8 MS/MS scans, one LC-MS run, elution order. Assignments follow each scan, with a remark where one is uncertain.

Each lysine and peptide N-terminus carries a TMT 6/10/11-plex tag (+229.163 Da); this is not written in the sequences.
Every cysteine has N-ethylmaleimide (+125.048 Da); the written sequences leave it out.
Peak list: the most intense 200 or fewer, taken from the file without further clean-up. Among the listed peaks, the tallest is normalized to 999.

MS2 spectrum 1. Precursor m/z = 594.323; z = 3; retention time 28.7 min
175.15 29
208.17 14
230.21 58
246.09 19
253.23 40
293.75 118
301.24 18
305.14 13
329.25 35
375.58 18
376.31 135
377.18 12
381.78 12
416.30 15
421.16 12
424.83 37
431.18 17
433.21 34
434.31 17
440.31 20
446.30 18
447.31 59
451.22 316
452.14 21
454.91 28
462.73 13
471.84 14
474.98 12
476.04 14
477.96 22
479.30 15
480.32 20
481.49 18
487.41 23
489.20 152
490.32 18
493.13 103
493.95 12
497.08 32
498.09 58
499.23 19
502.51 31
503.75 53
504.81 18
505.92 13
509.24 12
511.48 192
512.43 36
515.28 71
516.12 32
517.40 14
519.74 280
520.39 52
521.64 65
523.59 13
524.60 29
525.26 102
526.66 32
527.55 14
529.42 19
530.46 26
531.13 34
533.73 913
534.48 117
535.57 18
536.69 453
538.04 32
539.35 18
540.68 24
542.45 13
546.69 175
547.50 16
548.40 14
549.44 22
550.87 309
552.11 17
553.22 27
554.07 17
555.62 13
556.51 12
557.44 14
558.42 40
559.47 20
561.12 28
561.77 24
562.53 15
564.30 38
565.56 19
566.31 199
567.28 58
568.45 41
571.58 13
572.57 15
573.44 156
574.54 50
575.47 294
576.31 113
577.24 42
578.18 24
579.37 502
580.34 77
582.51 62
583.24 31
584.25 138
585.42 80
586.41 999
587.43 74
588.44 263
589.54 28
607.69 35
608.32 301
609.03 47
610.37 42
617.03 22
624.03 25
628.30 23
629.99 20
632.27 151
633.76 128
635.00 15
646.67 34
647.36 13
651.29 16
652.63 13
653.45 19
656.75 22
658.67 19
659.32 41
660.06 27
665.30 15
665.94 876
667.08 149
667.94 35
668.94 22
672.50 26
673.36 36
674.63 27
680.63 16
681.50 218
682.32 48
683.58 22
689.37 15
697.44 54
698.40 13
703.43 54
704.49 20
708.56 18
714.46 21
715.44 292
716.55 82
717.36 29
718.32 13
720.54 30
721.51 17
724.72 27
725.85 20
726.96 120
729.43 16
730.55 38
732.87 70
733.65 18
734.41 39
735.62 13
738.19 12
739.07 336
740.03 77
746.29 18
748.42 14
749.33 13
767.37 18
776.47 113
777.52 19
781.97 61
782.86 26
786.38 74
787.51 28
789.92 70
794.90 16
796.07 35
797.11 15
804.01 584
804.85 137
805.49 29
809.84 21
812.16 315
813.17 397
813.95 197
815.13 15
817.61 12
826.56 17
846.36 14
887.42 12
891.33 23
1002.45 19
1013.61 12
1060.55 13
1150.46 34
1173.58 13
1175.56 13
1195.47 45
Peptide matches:
#1 VGELKDDDFER (98%)
Peak assignments:
175.15: y1
451.22: y3
566.31: y4
681.50: y5
633.76: y8++
726.96: y10++
329.25: b1
515.28: b3
493.13: b5++
550.87: b6++
608.32: b7++
665.94: b8++
804.01: b10++
588.44: prec-H2O+++
452.14: y3 isotope
516.12: b3 isotope
567.28: y4 isotope
682.32: y5 isotope

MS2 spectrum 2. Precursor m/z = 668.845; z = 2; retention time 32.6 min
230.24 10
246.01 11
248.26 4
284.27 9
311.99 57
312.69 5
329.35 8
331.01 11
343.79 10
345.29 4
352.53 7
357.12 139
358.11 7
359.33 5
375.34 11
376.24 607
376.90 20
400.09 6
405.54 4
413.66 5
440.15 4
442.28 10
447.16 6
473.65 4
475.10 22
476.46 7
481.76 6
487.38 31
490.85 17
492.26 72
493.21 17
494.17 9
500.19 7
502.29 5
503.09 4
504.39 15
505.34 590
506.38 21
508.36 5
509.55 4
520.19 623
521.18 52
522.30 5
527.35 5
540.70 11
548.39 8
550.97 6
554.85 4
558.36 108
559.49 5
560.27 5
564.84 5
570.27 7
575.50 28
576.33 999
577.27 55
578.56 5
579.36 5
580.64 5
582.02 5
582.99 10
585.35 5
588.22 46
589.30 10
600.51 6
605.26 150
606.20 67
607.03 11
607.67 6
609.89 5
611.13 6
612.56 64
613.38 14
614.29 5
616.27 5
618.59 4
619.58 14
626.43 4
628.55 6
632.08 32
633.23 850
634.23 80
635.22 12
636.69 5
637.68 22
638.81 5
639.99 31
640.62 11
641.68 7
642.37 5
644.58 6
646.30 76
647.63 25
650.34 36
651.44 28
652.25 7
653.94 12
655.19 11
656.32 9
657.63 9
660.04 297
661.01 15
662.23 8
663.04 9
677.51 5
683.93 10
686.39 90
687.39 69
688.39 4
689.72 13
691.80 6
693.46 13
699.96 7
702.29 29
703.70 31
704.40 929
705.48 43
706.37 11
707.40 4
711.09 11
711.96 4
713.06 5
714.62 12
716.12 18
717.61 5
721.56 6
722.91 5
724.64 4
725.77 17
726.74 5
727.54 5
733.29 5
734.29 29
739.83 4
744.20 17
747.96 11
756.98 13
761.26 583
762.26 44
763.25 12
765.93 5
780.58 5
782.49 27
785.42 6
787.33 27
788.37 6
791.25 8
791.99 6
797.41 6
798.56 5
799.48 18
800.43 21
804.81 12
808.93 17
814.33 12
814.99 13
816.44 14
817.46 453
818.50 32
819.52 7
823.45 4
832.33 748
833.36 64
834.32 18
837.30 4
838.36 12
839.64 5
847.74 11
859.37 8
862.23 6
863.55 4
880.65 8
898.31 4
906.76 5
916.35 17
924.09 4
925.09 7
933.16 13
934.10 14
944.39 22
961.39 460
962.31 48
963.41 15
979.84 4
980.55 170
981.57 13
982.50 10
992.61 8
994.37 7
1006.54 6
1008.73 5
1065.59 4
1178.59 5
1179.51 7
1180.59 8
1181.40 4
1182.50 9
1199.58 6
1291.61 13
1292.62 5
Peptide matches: unidentified

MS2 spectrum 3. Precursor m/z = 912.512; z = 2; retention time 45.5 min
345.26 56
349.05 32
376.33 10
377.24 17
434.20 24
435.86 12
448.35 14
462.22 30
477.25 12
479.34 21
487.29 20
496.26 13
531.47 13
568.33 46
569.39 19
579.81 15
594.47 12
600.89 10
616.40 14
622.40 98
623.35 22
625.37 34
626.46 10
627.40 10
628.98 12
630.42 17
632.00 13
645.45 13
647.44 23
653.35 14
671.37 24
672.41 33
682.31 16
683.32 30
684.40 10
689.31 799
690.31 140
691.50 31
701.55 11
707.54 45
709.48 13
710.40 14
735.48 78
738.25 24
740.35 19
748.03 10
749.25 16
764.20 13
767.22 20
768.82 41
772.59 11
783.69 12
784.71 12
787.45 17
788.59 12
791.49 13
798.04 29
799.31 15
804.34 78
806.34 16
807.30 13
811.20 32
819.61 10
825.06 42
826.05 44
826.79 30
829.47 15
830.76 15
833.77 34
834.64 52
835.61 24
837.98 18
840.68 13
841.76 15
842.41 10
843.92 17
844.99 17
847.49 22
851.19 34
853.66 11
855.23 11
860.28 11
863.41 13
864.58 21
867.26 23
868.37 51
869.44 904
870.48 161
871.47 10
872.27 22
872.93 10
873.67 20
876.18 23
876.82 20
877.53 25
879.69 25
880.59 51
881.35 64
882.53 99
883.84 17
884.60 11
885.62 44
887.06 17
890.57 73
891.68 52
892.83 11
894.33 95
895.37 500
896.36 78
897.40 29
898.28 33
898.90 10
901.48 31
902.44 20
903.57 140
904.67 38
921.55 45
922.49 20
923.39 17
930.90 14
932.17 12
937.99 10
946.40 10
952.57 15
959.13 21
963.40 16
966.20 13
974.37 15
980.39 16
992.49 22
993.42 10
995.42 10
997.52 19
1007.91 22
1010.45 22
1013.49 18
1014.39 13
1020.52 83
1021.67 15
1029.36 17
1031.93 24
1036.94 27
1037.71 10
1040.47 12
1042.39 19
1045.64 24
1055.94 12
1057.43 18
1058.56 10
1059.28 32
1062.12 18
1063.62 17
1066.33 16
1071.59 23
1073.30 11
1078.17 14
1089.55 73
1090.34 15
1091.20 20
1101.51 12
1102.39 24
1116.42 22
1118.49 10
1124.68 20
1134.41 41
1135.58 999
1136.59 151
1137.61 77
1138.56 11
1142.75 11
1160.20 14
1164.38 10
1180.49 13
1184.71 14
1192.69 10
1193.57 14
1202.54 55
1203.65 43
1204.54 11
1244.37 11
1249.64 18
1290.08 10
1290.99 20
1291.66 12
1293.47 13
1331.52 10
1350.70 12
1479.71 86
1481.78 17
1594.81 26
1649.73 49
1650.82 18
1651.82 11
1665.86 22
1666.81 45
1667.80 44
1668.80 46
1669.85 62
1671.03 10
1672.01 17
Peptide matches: no confident match

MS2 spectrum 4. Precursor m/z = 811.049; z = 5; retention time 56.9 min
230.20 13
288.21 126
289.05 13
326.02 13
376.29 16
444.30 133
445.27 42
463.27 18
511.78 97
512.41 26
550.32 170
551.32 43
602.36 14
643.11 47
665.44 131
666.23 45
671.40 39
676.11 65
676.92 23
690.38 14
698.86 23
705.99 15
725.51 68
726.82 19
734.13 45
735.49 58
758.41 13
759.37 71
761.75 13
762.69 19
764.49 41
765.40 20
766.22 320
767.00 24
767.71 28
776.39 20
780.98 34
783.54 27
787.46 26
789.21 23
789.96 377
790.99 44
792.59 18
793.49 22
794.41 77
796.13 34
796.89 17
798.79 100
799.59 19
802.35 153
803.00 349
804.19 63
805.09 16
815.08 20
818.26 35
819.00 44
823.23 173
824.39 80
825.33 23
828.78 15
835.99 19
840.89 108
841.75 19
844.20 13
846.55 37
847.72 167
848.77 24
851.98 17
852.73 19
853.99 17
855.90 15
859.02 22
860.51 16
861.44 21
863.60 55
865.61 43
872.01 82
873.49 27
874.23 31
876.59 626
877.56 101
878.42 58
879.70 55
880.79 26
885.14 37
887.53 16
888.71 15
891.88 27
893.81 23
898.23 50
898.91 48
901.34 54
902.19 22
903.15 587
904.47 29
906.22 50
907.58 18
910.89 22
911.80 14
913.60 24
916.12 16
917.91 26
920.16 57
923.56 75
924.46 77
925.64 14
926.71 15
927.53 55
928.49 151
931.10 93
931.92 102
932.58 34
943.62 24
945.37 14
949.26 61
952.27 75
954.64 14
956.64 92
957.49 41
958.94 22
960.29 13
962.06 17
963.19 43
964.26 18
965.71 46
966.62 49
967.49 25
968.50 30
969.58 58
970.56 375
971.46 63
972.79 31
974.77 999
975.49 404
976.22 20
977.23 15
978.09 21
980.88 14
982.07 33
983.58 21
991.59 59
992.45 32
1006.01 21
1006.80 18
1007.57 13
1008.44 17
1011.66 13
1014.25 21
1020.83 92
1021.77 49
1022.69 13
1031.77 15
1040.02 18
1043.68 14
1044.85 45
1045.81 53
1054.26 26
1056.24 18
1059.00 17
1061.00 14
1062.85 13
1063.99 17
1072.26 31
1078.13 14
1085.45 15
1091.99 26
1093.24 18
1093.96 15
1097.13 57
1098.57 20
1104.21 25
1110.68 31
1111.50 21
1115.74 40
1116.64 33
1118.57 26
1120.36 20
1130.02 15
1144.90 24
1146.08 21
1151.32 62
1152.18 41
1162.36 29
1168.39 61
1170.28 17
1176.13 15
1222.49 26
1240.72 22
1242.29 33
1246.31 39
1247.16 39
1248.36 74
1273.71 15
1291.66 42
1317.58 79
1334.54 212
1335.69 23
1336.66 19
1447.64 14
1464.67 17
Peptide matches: unidentified

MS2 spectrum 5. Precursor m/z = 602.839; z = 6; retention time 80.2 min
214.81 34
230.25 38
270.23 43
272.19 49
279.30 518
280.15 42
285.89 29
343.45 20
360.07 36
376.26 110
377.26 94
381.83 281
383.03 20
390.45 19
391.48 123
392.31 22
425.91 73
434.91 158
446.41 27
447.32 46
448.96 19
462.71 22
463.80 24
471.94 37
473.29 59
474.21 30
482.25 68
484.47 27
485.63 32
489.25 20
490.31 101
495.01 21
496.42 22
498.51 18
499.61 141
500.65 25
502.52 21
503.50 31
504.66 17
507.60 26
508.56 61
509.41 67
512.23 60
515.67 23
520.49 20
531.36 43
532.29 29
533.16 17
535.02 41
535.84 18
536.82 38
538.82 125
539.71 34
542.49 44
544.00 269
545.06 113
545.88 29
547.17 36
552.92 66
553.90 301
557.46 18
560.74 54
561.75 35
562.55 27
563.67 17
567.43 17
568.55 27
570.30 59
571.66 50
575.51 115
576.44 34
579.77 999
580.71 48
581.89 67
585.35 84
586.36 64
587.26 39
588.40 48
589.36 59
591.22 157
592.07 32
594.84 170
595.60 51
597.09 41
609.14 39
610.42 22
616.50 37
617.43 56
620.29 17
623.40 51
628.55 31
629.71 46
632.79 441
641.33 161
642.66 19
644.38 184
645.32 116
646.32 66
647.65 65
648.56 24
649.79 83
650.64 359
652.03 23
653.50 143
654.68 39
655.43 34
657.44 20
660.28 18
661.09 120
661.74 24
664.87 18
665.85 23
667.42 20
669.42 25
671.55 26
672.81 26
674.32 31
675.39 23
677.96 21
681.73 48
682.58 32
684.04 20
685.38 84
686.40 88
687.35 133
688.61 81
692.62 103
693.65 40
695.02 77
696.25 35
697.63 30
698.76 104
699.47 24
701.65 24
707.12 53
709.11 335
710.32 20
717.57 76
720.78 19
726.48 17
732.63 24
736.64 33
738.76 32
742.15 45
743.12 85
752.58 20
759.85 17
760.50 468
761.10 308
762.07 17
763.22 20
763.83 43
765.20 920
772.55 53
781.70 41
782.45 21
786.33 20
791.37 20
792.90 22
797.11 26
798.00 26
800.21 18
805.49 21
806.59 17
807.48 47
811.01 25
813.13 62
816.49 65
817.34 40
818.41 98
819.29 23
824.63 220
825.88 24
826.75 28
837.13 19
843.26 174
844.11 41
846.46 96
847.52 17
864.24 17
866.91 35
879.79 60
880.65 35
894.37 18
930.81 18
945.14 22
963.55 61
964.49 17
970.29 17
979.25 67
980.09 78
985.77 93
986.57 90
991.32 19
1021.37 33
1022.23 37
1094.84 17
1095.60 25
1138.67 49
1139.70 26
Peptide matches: unidentified

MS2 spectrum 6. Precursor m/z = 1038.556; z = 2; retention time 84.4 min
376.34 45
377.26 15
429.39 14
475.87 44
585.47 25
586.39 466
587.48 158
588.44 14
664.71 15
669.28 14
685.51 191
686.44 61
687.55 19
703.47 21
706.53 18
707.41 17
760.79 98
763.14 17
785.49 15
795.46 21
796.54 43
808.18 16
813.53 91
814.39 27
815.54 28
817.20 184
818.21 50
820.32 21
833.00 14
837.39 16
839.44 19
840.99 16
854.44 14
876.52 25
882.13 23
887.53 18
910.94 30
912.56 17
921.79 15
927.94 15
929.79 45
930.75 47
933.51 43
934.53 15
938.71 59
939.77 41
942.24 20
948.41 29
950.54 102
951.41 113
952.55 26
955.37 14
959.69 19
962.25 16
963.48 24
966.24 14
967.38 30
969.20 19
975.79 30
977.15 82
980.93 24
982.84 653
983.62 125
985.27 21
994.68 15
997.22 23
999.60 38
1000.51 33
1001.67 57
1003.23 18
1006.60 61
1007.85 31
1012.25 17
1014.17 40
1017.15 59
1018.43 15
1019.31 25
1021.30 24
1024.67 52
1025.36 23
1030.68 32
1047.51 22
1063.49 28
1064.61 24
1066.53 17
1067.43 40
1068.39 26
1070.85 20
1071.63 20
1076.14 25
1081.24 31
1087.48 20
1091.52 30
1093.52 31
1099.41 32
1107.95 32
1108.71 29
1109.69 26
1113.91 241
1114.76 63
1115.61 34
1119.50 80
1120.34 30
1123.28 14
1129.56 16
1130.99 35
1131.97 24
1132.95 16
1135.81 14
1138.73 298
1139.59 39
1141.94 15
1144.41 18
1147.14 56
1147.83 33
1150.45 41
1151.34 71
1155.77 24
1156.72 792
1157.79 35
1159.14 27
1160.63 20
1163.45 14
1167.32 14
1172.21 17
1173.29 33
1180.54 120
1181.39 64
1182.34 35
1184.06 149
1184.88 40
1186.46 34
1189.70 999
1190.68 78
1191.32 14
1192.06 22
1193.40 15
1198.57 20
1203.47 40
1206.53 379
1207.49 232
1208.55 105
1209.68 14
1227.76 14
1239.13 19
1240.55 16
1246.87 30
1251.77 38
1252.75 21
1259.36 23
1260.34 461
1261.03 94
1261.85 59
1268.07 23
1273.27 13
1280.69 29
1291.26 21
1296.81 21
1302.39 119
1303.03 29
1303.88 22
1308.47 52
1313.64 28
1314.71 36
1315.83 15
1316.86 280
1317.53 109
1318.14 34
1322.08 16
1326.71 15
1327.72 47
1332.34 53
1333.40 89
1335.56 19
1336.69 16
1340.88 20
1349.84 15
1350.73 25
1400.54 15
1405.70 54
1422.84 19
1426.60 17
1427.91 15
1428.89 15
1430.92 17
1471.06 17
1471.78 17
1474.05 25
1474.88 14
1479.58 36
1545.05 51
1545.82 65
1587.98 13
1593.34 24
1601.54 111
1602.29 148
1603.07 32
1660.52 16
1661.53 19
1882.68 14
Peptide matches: unassigned

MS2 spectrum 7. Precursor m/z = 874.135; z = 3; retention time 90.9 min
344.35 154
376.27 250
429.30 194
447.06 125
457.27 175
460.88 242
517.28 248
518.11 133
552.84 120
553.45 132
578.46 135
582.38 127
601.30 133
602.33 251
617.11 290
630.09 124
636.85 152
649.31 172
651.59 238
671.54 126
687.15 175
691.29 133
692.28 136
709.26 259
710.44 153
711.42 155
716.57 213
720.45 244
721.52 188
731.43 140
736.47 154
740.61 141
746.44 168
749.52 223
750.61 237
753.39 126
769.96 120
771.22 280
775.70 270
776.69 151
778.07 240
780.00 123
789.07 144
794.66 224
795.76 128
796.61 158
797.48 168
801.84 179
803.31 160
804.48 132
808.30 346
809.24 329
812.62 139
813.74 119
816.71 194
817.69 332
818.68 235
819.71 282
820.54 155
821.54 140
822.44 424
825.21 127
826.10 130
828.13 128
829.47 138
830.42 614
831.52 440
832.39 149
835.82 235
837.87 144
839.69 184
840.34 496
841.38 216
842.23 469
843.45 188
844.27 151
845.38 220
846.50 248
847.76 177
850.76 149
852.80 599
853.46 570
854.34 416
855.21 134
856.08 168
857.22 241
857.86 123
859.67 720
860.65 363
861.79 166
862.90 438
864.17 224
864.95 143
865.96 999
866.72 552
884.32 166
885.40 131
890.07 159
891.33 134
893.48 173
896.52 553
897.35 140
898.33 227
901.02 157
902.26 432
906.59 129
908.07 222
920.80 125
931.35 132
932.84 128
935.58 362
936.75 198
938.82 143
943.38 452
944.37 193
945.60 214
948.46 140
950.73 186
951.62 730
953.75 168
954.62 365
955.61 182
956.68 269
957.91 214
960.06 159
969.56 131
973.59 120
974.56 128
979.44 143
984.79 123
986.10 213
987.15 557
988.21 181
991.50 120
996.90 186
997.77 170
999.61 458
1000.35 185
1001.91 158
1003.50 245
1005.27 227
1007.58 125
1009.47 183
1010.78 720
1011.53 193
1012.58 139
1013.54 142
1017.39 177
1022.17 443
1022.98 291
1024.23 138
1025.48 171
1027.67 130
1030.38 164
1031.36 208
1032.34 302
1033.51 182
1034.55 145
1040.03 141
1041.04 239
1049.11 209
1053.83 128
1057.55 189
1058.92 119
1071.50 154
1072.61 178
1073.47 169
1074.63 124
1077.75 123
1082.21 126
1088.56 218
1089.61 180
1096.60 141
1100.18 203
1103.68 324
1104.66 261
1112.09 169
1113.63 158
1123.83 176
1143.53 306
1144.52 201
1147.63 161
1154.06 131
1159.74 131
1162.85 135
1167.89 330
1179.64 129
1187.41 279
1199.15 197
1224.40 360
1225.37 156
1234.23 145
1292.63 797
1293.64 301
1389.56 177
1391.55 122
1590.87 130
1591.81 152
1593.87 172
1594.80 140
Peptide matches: unidentified

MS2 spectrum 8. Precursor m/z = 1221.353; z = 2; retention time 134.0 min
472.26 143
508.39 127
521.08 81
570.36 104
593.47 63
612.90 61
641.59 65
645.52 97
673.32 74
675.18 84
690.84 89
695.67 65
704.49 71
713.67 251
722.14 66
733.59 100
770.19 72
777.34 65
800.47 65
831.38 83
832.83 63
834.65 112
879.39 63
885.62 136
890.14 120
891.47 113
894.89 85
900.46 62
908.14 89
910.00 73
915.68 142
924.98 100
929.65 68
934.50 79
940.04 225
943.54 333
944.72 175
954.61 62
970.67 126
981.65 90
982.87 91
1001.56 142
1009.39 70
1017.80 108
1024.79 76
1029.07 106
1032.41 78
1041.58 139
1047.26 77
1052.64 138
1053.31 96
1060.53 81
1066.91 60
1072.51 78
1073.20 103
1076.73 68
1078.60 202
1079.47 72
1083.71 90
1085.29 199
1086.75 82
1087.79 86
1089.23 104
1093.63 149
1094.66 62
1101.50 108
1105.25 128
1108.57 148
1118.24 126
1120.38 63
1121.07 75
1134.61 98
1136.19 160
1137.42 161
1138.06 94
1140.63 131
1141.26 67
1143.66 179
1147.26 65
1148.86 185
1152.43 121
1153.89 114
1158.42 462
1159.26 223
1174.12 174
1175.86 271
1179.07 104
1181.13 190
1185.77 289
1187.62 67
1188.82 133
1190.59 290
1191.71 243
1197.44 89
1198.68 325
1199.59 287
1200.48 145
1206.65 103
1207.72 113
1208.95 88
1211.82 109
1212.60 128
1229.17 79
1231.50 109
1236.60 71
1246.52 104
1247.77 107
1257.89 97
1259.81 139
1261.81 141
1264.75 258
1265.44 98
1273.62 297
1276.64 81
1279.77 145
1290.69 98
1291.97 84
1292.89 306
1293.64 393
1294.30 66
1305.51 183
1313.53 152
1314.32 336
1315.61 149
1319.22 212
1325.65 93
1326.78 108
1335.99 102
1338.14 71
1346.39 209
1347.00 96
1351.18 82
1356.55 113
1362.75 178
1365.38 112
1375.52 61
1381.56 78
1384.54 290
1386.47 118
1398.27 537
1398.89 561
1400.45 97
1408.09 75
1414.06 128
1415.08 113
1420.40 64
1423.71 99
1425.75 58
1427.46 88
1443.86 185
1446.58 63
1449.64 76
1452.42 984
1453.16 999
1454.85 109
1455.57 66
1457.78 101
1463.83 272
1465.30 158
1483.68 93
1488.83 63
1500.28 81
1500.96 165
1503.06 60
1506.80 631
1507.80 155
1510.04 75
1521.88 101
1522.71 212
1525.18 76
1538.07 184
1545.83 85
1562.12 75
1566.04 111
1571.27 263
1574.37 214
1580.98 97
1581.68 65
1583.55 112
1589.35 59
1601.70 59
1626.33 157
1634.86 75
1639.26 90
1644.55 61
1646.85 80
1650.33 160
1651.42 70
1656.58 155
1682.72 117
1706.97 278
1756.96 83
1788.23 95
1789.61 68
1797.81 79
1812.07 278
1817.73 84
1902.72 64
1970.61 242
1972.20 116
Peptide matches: not identified

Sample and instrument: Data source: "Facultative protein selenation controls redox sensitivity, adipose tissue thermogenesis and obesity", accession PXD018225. The specimen is from Mus musculus. Proteins were digested with trypsin. Precursors were fragmented using CID; instrument: LTQ Orbitrap Velos. Fragments were measured at unit resolution, so match them within 0.5 m/z.